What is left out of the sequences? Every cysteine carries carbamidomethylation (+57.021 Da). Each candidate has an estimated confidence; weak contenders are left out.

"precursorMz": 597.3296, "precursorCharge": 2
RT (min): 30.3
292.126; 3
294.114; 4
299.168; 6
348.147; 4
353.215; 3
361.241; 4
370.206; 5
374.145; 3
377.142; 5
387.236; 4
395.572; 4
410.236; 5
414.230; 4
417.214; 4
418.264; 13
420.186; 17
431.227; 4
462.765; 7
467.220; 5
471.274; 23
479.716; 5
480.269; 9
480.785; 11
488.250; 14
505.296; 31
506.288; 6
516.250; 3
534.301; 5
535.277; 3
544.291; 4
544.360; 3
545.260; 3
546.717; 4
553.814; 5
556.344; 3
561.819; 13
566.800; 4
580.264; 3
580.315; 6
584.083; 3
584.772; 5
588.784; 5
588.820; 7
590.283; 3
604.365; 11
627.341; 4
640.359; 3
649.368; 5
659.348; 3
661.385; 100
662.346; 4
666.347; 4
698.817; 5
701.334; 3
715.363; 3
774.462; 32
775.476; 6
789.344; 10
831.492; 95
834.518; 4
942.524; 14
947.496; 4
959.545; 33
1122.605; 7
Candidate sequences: {"AYQGLGVSGLTK": 0.99}
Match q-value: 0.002 | Source protein: Major capsid protein (14, Q9B0A7) | Organism: Mycobacterium phage | Measured neutral mass: 1192.645 Da | Order not shown by the fragments: L10-K12
Labelled peaks: int(YQ) (292.13), int(QGL) (299.17), y3 (361.24), y4 (418.26), b4 (420.19), y10-H2O^2 (471.27), y5 (505.30), b5-NH3 (516.25), y11^2 (561.82), p-NH3^2 (588.82), b6 (590.28), y6 (604.37), y7 (661.39), y8 (774.46), y9 (831.49), y10-NH3 (942.52), y10 (959.55), y11 (1122.61)

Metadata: Source species: Mycobacterium phage Bxb1. Pelleted phage particles lysed in 5% SDS/TEAB, S-trap trypsin digestion, desalting; nanoElute 2 with Aurora C18 column, 60 min gradient, timsTOF Pro 2 DDA-PASEF. The sample: material: purified phage particles; extract: SDS lysate, S-trap tryptic digest. The digesting enzyme was trypsin. Instrument: timsTOF Pro 2.